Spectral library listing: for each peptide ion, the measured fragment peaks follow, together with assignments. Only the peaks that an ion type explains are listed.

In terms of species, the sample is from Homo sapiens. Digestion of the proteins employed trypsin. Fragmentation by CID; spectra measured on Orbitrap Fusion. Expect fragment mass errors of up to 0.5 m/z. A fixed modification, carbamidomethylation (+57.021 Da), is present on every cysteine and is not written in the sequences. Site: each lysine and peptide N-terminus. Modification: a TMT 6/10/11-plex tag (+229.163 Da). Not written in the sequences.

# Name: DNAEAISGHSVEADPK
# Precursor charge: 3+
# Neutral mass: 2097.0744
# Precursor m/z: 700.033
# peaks
376.26 ... 22 (y1)
473.28 ... 740 (y2)
474.29 ... 195 (y2 13C)
556.60 ... 27 (y8++)
563.07 ... 148 (b9++)
588.43 ... 54 (y3)
589.51 ... 12 (y3 13C)
606.61 ... 245 (b10++)
647.18 ... 244 (b11-H2O++ or b11-NH3++)
659.45 ... 102 (y4)
660.61 ... 34 (y4 13C)
694.34 ... 170 (precursor-H2O+++)
720.66 ... 238 (y12++ or b12++)
730.31 ... 38 (b5)
731.42 ... 13 (b5 13C)
788.45 ... 95 (y5)
789.59 ... 40 (y5 13C)
804.76 ... 170 (b14-H2O++ or b14-NH3++)
813.78 ... 999 (b14++)
843.56 ... 58 (b6)
844.47 ... 19 (b6 13C)
887.47 ... 53 (y6)
888.37 ... 24 (y6 13C)
930.41 ... 31 (b7)
974.51 ... 60 (y7)
975.53 ... 31 (y7 13C)
987.52 ... 51 (b8)
988.60 ... 26 (b8 13C)
ID confidence: 99%

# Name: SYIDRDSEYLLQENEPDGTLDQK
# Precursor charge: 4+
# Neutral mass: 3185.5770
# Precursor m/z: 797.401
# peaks
376.26 ... 76 (y1)
504.38 ... 110 (y2)
505.34 ... 25 (y2 13C)
551.99 ... 341 (y8++)
598.39 ... 43 (b8++)
619.35 ... 294 (y3)
620.36 ... 57 (y3 13C)
680.04 ... 73 (b9++)
732.52 ... 80 (y4)
736.71 ... 286 (b10++)
856.85 ... 130 (b12++)
921.94 ... 122 (b13++)
1043.45 ... 999 (b15++)
1084.59 ... 54 (y8-H2O)
1085.70 ... 36 (y8-H2O 13C)
1102.69 ... 98 (y8)
1103.63 ... 69 (y8 13C)
1149.03 ... 27 (b17++)
1219.55 ... 122 (b19-NH3++ or b19-H2O++)
1228.36 ... 85 (b19++)
ID confidence: 99%

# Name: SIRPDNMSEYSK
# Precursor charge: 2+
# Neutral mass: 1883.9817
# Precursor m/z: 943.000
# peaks
376.24 ... 67 (y1)
463.40 ... 68 (y2)
544.37 ... 82 (y7++)
569.37 ... 23 (b3-NH3)
586.34 ... 91 (b3)
626.41 ... 179 (y3)
755.47 ... 49 (y4)
781.59 ... 74 (b5-NH3)
784.99 ... 36 (y11++)
798.50 ... 999 (b5)
842.58 ... 65 (y5)
934.01 ... 192 (precursor-H2O++)
973.56 ... 34 (y6)
1043.57 ... 36 (b7)
1069.51 ... 40 (y7-H2O)
1070.48 ... 93 (y7-NH3)
1087.55 ... 953 (y7)
1088.52 ... 94 (y7 13C)
1130.50 ... 21 (b8)
1185.66 ... 18 (y8-NH3)
1231.71 ... 22 (a9)
1259.78 ... 212 (b9)
1281.66 ... 33 (y9-H2O)
1299.61 ... 229 (y9)
1422.76 ... 67 (b10)
1491.75 ... 24 (b11-H2O)
1509.84 ... 58 (b11)
ID confidence: 99%

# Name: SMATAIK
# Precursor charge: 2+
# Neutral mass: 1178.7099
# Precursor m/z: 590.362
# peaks
289.18 ... 92 (a1)
317.22 ... 279 (b1)
376.29 ... 899 (y1)
377.09 ... 88 (y1 13C)
420.23 ... 135 (a2)
430.22 ... 81 (b2-H2O)
448.22 ... 400 (b2)
449.12 ... 33 (b2 13C)
489.35 ... 466 (y2)
490.22 ... 44 (y2 13C)
491.24 ... 116 (a3)
519.21 ... 550 (b3)
520.31 ... 40 (b3 13C)
560.48 ... 506 (y3)
581.48 ... 999 (precursor-H2O++)
602.34 ... 46 (b4-H2O)
620.39 ... 374 (b4)
643.41 ... 44 (y4-H2O)
661.37 ... 735 (y4)
662.54 ... 46 (y4 13C)
673.32 ... 129 (b5-H2O)
691.35 ... 712 (b5)
732.60 ... 571 (y5)
804.55 ... 602 (b6)
863.53 ... 378 (y6)
864.56 ... 31 (y6 13C)
ID confidence: 99%